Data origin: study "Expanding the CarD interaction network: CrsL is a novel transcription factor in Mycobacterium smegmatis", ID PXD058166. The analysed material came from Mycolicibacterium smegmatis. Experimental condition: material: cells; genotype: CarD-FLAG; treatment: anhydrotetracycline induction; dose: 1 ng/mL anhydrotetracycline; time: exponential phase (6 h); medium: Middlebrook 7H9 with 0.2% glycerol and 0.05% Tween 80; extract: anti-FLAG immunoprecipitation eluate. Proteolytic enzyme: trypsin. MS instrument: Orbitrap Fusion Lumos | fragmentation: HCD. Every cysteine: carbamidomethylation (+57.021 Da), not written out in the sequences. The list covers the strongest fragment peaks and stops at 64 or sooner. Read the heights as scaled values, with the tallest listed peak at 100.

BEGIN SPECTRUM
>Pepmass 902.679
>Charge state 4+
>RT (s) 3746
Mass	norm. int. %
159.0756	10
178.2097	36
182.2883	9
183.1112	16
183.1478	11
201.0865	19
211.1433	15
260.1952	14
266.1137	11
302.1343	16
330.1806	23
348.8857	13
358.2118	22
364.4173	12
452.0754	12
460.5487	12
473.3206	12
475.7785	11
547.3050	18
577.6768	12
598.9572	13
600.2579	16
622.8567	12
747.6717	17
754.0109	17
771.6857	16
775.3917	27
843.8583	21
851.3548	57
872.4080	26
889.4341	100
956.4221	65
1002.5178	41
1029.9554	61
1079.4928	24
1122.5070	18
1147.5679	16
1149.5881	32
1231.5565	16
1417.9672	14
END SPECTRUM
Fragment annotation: 889.43 (y8), 956.42 (b17^2+), 1029.96 (b18^2+), 851.35 (b15^2+), 1002.52 (y9), 1149.59 (y10), 775.39 (y7), 872.41 (y8-NH3), 1079.49 (b19^2+), 358.21 (internal PLF), 201.09 (internal AE), 547.31 (y5), 600.26 (b16^3+), 302.13 (internal SVD), 211.14 (internal PL), 260.20 (y2), 183.15 (internal PL-CO), 159.08 (b2)
Putative peptide: ASVDECKDKDM(ox)TYAAPLFVTAEFINNNTGEIK
Estimated probability: 0.90
Other possibilities: none
Mods: oxidation on M11
Calculated monoisotopic mass: 3606.6858 Da
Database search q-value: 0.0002
Protein: DNA-directed RNA polymerase subunit beta (rpoB, P60281)
Protein's organism: Mycolicibacterium smegmatis
Precursor neutral mass: 3606.687 Da
Order taken from the database: A1-S2, V3-A15, T20-E22, T28-E30, I31-K32